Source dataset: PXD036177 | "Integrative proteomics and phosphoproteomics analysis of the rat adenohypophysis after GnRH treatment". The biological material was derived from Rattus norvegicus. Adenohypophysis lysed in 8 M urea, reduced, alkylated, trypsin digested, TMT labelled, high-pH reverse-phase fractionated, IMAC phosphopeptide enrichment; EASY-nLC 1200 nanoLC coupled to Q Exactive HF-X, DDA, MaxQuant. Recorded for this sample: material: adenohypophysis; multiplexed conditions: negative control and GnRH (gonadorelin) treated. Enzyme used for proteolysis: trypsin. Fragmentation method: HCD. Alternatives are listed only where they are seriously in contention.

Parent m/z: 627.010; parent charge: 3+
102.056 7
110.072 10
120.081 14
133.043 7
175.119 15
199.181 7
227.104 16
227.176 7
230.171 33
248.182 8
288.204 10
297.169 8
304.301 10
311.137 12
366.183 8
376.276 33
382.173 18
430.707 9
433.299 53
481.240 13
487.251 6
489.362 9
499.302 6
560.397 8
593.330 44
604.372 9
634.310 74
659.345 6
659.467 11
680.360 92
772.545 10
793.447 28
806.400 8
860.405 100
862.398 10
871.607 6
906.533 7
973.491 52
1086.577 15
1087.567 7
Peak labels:
mz,ion
376.276,y(1)
433.299,y(2)
593.330,y(3)
297.169,y(3)++
680.360,y(4)
793.447,y(5)
906.533,y(6)
634.310,b(4)
860.405,b(6)
973.491,b(7)
1086.577,b(8)
199.181,internal LL-CO
227.104,internal PE
227.176,internal LL
102.056,imm. E
133.043,imm. C(cam)
230.171,whole tag
Top hit: [TMT6plex]-SMADPELLLSC[Carbamidomethyl]GK[TMT6plex]
Estimated confidence: very high, 99%
Calculated mass: 1877.9997 Da
Bond coverage: 8 of 12
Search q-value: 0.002
Protein: Protein transport protein Sec31A (Sec31a, Q9Z2Q1)